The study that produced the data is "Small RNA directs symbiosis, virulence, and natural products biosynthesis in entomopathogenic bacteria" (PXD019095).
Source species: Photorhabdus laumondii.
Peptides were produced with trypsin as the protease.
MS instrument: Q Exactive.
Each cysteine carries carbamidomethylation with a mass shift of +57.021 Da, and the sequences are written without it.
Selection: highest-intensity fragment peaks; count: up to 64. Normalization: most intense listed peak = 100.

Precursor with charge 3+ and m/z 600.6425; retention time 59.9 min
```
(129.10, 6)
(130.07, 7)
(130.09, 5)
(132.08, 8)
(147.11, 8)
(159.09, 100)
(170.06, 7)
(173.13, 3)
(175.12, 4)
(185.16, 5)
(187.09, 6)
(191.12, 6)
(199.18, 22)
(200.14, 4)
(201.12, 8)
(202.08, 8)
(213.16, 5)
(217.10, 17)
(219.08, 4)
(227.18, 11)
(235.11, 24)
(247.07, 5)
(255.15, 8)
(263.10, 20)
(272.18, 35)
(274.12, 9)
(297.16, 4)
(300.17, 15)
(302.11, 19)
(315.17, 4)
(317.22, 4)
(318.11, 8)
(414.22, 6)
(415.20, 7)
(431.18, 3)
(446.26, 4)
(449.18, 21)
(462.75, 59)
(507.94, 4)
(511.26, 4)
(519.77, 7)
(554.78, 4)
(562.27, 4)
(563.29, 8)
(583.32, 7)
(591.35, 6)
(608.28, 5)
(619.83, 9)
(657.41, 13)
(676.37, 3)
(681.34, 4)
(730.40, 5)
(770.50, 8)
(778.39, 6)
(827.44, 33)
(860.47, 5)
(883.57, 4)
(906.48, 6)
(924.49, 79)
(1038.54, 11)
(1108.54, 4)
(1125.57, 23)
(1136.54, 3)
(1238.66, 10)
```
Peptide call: FDWIISNPPFHEGLK, 0.99
Modifications: none
Formula: C87H122N20O22
Calculated monoisotopic mass: 1798.9043 Da
Precursor error: +0.8 ppm
Share of listed intensity explained: 81%
Species: Photorhabdus laumondii
Annotated peaks: y1 at 147.11, y3 at 317.22, y4 at 446.26, y5 at 583.32, y7 at 827.44, y7(2+) at 414.22, y8 at 924.49, y8(2+) at 462.75, y9 at 1038.54, y9(2+) at 519.77, y10 at 1125.57, y10(2+) at 563.29, y11 at 1238.66, y11(2+) at 619.83, y12(2+) at 676.37, b2 at 263.10, b3 at 449.18, b4 at 562.27, y1-H2O at 129.10, y1-NH3 at 130.09, y8-H2O at 906.48, y9-NH3(2+) at 511.26, y10-NH3 at 1108.54, y10-NH3(2+) at 554.78, a2 at 235.11, IS-CO internal at 173.13, II-CO internal at 199.18, IS internal at 201.12, SN internal at 202.08, II internal at 227.18, WI-CO internal at 272.18, DW-CO internal at 274.12, ISN-H2O internal at 297.16, WI internal at 300.17, DW internal at 302.11, ISN internal at 315.17, DWI internal at 415.20, PPFHE internal at 608.28, PFHEGL internal at 681.34, immonium W at 159.09